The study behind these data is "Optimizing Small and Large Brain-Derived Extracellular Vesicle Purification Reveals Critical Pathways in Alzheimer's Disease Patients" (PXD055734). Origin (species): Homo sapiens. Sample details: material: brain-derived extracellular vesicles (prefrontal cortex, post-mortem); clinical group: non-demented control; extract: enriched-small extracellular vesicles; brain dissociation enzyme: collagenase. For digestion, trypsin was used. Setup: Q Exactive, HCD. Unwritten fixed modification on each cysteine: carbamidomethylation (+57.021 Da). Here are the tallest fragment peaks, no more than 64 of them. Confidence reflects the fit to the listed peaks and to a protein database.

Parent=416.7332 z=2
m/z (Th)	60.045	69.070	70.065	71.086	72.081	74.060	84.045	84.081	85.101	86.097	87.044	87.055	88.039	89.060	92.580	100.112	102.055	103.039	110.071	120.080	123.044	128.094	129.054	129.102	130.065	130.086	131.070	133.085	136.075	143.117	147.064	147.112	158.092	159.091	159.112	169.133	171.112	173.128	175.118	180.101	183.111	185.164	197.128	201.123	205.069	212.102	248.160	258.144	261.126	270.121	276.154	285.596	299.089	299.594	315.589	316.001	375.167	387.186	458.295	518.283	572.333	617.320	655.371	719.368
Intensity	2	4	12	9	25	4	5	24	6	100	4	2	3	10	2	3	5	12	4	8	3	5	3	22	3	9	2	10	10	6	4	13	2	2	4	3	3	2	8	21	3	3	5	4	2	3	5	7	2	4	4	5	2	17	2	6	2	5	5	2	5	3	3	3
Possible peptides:
* LM[Oxidation]NPLTK	99%
PTMs: oxidation on M2; Molecular formula: C36H65N9O11S; Monoisotopic mass: 831.4524 Da; Intensity explained: 45%; Bond coverage: 5 of 6; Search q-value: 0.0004; Protein: Vesicular glutamate transporter 1 (SLC17A7, Q9P2U7); Organism: Homo sapiens; Order taken from the database: P4-L5
Fragment annotation: Imm-P at 70.065 | Imm-T at 74.060 | Imm-K-NH3 at 84.081 | Imm-L/I at 86.097 | Imm-N at 87.055 | y1-H2O at 129.102 | y1-NH3 at 130.086 | y1 at 147.112 | b2-CH4SO at 197.128 | y2 at 248.160 | b2 at 261.126 | b3 at 375.167 | y4 at 458.295 | y5 at 572.333 | y6-CH4SO at 655.371 | y6 at 719.368